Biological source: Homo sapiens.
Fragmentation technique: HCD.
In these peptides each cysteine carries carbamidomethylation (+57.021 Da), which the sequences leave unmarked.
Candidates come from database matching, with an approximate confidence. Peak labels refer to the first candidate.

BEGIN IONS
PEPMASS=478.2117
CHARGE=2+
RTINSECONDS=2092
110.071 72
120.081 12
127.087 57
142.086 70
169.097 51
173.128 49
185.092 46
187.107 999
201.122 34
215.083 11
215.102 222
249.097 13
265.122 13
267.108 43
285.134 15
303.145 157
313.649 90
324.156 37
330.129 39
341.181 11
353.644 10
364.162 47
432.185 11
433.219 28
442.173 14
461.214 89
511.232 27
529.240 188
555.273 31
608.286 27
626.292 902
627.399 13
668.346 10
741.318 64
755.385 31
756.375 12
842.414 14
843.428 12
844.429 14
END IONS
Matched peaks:
y2 303.145
y3 432.185
y4 529.240
y4^2 265.122
y5 626.292
y5^2 313.649
y6 741.318
b2 215.102
b3 330.129
y2-H2O 285.134
y4-H2O 511.232
y5-H2O 608.286
a2 187.107
int(EH-H2O) 249.097
int(EH) 267.108
int(PPE) 324.156
int(PEH) 364.162
int(PPEH) 461.214
imm(H) 110.071
imm(F) 120.081
Putative IDs:
1) DVDPPEHF (confidence 99%)
Formula: C43H58N10O15
Bonds covered: 5 of 7
Source protein: Arginase-2, mitochondrial (ARG2, P78540)
Organism: Homo sapiens
Residues whose order the peaks leave open: D1-V2, H7-F8